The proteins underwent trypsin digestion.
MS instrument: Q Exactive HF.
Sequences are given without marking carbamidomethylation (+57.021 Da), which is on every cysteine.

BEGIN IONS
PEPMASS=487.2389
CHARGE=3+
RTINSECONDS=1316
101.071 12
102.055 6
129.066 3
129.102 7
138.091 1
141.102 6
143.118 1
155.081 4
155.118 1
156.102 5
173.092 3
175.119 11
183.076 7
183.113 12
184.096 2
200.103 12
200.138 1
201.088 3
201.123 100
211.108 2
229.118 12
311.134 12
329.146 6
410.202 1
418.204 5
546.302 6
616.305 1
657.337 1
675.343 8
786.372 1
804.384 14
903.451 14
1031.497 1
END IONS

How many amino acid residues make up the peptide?
A total of 12 residues.

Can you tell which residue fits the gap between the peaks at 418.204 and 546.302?
The spacing comes out at 128.098. That corresponds to lysine (K), residue mass 128.095.

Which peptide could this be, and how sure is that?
{"DLEAQVEEKNER": "99%"}

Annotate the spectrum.
101.071 imm(Q), 102.055 imm(E), 173.092 EA-CO internal, 175.119 y1, 183.076 EA-H2O internal, 200.103 AQ internal, 201.088 EA internal, 201.123 a2, 211.108 b2-H2O, 229.118 b2, 311.134 EAQ-H2O internal, 329.146 EAQ internal, 418.204 y3, 546.302 y4, 616.305 y10^2, 657.337 y5-H2O, 675.343 y5, 786.372 y6-H2O, 804.384 y6, 903.451 y7